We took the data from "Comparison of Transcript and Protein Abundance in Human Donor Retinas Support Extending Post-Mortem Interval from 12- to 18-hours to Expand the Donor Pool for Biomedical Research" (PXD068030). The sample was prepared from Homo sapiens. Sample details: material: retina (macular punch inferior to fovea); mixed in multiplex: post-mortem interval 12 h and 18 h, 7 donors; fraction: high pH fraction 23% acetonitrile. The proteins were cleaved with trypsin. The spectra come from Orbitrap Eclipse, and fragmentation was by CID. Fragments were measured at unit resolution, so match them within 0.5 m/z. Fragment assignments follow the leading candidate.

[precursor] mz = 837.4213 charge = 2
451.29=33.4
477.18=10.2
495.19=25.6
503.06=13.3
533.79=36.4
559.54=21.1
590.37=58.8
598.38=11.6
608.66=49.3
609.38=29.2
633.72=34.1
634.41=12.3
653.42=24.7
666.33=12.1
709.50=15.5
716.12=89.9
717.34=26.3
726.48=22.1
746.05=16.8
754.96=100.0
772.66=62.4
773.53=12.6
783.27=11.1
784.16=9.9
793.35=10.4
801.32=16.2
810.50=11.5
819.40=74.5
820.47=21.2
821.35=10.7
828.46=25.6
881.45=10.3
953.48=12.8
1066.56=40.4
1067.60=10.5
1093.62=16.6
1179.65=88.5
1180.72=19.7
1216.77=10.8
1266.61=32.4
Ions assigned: y5 (495.19) | y6 +L (608.66) | b4 (709.50) | b6 +ED (953.48) | b7 +L (1066.56) | b8 +L (1179.65) | b9 +S (1266.61) | y5-18 (477.18) | a5 (810.50) | precursor-18^2 (828.46) | b7 isotope (1067.60) | b8 isotope (1180.72)
What it could be:
1. [TMTpro]-AADFEDLLSGQGF	probable
Modified residues: a TMTpro tag on the N-terminus; Elemental formula: C69[13C]7H113N15[15N]2O25; Calculated mass: 1672.8269 Da; Precursor error: +0.7 ppm; Explained intensity: 30%; Cleavages seen: 5 of 12; Source protein: Auxilin (DNAJC6, O75061); Protein positions: 779-791; Organism: Homo sapiens; Peptide ends: one end was not made by the enzyme